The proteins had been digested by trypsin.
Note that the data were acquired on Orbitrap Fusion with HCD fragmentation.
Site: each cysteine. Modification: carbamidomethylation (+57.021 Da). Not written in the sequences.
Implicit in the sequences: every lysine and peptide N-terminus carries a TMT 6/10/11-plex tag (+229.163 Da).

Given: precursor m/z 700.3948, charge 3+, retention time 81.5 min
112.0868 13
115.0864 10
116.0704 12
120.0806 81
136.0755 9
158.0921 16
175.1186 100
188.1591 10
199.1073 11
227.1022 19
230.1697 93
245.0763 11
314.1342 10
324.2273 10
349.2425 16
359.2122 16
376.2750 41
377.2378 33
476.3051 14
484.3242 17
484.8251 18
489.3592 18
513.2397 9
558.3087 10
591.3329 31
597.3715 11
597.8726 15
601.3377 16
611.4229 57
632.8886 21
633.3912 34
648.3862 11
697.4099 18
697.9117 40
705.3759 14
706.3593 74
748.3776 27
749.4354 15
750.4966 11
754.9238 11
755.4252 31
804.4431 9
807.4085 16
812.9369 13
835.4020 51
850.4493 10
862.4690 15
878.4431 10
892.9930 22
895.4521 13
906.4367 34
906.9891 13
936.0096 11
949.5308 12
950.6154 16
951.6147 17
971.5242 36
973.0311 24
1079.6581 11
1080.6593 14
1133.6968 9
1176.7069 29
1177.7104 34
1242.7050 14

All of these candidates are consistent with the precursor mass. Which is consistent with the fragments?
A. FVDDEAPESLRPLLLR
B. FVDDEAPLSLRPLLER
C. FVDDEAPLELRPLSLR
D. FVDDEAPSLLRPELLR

Answer: A
b and y ions matched: 13 for A, 11 for B, 11 for C and 11 for D.

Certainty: 0.99
Fragment assignments: 175.1186 -> y1, 230.1697 -> cleaved tag, 120.0806 -> immonium F, 706.3593 -> b4, 611.4229 -> y5, 835.4020 -> b5, 906.4367 -> b6, 1177.7104 -> y10-NH3 isotope, 377.2378 -> b1, 591.3329 -> b3, 1176.7069 -> y10-NH3, 632.8886 -> y11 2+, 227.1022 -> internal-PE, 484.8251 -> y8 2+ isotope, 697.4099 -> y12 2+, 484.3242 -> y8 2+, 951.6147 -> y8-NH3 isotope, 158.0921 -> y1-NH3, 349.2425 -> a1, 950.6154 -> y8-NH3, 807.4085 -> a5, 597.8726 -> y10 2+ isotope, 1080.6593 -> y9-NH3 isotope, 476.3051 -> b2, 112.0868 -> immonium R-NH3, 199.1073 -> internal-PE-CO, 597.3715 -> y10 2+, 754.9238 -> y13 2+, 245.0763 -> internal-DE, 1079.6581 -> y9-NH3, 750.4966 -> y6-NH3, 324.2273 -> internal-PLL, 878.4431 -> a6, 314.1342 -> internal-PES